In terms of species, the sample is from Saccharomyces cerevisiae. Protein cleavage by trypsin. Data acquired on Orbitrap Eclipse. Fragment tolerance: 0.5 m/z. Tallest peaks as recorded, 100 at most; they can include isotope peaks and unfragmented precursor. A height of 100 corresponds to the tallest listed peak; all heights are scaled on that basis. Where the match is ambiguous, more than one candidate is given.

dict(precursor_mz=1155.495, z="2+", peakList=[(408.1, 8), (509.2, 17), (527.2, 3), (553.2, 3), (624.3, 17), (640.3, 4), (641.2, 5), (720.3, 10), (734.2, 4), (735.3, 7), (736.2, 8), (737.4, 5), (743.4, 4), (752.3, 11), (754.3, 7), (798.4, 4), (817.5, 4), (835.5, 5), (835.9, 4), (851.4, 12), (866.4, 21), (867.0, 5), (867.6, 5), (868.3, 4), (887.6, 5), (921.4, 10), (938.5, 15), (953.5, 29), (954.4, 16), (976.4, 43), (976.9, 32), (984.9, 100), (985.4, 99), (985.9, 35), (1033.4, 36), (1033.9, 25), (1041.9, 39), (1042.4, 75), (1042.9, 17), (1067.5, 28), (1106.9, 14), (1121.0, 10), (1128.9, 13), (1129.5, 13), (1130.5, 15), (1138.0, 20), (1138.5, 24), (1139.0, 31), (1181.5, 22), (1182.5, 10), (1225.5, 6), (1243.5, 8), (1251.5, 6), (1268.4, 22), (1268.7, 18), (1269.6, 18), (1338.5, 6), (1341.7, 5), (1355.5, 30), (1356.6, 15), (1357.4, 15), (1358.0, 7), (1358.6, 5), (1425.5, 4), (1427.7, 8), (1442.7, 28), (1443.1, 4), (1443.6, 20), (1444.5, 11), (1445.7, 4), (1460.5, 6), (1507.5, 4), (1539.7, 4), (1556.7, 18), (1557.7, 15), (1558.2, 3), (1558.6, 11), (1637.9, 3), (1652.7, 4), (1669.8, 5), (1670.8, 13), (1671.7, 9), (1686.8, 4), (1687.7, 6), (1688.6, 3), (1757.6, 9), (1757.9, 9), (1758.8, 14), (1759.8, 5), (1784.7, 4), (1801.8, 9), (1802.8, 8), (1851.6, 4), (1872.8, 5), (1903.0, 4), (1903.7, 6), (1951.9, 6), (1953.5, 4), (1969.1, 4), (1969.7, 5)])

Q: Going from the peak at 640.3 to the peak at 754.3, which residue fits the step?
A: The spacing of 114.0 matches asparagine (N), whose residue mass is 114.0.

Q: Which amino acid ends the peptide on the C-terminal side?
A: Lysine [K].

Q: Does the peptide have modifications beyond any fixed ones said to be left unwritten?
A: No reportable modification.

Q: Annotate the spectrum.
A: 408.1 y4 | 509.2 y5 | 624.3 y6 | 752.3 y7 | 866.4 y8 | 953.5 y9 | 1067.5 y10 | 1181.5 y11 | 1268.7 y12 | 1355.5 y13 | 1442.7 y14 | 1556.7 y15 | 1670.8 y16 | 835.9 y16²⁺ | 1757.9 y17 | 984.9 y19²⁺ | 1041.9 y20²⁺ | 553.2 b5 | 640.3 b6 | 754.3 b7 | 1042.4 b10 | 1129.5 b11 | 1243.5 b12 | 1686.8 b16 | 1801.8 b17 | 735.3 y7-NH3 | 1251.5 y12-NH3 | 1338.5 y13-NH3 | 1425.5 y14-NH3 | 1539.7 y15-NH3 | 1652.7 y16-H2O | 1951.9 y19-NH3 | 736.2 b7-H2O | 851.4 b8-NH3 | 938.5 b9-NH3 | 1225.5 b12-H2O | 1427.7 b14-NH3 | 1669.8 b16-NH3 | 1784.7 b17-NH3 | 954.4 y9 iso1 | 1182.5 y11 iso1 | 1356.6 y13 iso1 | 1557.7 y15 iso1 | 1671.7 y16 iso1 | 1802.8 b17 iso1

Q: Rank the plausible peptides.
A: LNNPNSNNSSSNNSNQDTSSSK (confidence 99%)